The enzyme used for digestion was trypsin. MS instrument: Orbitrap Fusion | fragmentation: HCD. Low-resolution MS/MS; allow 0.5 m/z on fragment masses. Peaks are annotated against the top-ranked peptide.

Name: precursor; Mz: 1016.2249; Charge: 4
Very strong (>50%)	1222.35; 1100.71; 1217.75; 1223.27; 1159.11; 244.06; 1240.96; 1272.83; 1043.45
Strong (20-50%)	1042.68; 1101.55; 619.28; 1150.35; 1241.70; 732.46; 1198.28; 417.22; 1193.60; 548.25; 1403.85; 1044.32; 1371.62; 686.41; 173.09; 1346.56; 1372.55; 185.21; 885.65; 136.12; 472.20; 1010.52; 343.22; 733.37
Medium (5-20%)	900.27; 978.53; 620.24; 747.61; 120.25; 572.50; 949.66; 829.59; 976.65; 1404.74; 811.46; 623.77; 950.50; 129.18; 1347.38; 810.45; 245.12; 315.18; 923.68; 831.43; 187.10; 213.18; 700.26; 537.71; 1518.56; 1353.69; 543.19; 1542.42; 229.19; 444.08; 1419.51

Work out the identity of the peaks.
y4: 417.22
y5: 548.25
y6: 619.28
y7: 732.46
y8: 831.43
y9: 978.53
y15 2+: 747.61
y17 2+: 885.65
y20 2+: 1043.45
y21 2+: 1100.71
y22 2+: 1150.35
y23 2+: 1193.60
y24 2+: 1222.35
y25 2+: 1272.83
y26 2+: 1346.56
y27 2+: 1403.85
y35 3+: 1240.96
b2: 173.09
b3: 244.06
b4: 343.22
b5: 472.20
b6: 543.19
b11 2+: 572.50
b13: 1371.62
b13 2+: 686.41
b14: 1518.56
b15 2+: 810.45
b13-H2O: 1353.69
a4: 315.18
y6 M+1: 620.24
y7 M+1: 733.37
b13 M+1: 1372.55

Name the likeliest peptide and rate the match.
DGAVEAEDRVTIDFTGSVDGEEFEGGKASDFVLAMGQGR
Match confidence: near certain

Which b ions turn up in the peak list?
b2, b3, b4, b5, b6, b11, b13, b14 and b15.